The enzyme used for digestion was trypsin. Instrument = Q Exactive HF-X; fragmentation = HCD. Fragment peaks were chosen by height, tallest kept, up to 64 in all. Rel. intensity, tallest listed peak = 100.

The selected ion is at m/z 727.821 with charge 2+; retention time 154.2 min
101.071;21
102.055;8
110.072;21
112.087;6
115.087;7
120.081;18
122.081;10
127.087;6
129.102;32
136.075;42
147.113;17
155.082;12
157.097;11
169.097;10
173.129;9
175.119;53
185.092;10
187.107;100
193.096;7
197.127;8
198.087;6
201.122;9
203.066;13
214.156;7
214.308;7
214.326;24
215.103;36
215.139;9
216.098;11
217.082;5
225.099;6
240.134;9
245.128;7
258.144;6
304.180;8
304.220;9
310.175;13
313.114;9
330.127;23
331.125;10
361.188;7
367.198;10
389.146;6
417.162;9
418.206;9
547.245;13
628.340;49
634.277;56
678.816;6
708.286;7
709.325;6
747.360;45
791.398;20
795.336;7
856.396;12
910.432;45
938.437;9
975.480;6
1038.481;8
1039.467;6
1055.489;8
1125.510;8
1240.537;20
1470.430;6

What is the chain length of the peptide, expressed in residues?
The peptide has 12 residues.

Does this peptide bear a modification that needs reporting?
Nope.

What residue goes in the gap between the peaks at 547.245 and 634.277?
The gap is 87.032, which matches serine (S), residue mass 87.032.

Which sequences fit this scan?
DVDSQYLSEQDR, 0.99

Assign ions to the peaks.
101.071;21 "imm. Q"
102.055;8 "imm. E"
110.072;21 "?"
112.087;6 "imm. R-NH3"
115.087;7 "?"
120.081;18 "?"
122.081;10 "?"
127.087;6 "?"
129.102;32 "?"
136.075;42 "imm. Y"
147.113;17 "?"
155.082;12 "?"
157.097;11 "?"
169.097;10 "?"
173.129;9 "int LS-CO"
175.119;53 "y1"
185.092;10 "?"
187.107;100 "a2"
193.096;7 "?"
197.127;8 "?"
198.087;6 "int SQ-H2O"
201.122;9 "int LS"
203.066;13 "int DS"
214.156;7 "?"
214.308;7 "?"
214.326;24 "?"
215.103;36 "b2"
215.139;9 "?"
216.098;11 "int SQ"
217.082;5 "int SE"
225.099;6 "?"
240.134;9 "?"
245.128;7 "?"
258.144;6 "?"
304.180;8 "?"
304.220;9 "?"
310.175;13 "?"
313.114;9 "int DSQ-H2O"
330.127;23 "b3"
331.125;10 "int DSQ"
361.188;7 "?"
367.198;10 "?"
389.146;6 "?"
417.162;9 "b4"
418.206;9 "y3"
547.245;13 "y4"
628.340;49 "?"
634.277;56 "y5"
678.816;6 "?"
708.286;7 "b6"
709.325;6 "?"
747.360;45 "y6"
791.398;20 "?"
795.336;7 "?"
856.396;12 "?"
910.432;45 "y7"
938.437;9 "?"
975.480;6 "?"
1038.481;8 "y8"
1039.467;6 "?"
1055.489;8 "?"
1125.510;8 "y9"
1240.537;20 "y10"
1470.430;6 "?"

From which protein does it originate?
Regulating synaptic membrane exocytosis 1 (RIMS1, A0A5F4W7R0, Callithrix jacchus), residues 1009 to 1020.

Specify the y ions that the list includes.
y1, y3, y4, y5, y6, y7, y8, y9 and y10.

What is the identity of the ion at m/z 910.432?
m/z 910.432: y7, the last 7 residues (YLSEQDR), charge 1+.